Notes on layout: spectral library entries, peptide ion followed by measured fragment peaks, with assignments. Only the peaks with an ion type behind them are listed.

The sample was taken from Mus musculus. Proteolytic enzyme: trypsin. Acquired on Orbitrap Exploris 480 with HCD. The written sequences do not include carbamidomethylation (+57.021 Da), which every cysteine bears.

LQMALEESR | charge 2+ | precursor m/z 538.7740
175.119:42 y1
242.150:42 b2
262.148:20 y2
633.321:21 y5
704.356:46 y6
835.396:100 y7
Chance of being right: 0.99

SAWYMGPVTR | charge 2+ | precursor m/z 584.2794
131.081:12 a2
136.075:11 imm. Y
158.092:5 y1-17
159.076:8 b2
159.091:100 imm. W
175.119:20 y1
345.156:21 b3
472.289:11 y4
496.736:13 y8-17^2
512.281:6 y5-17
529.308:52 y5
660.348:70 y6
823.412:65 y7
1009.489:11 y8
Chance of being right: 0.90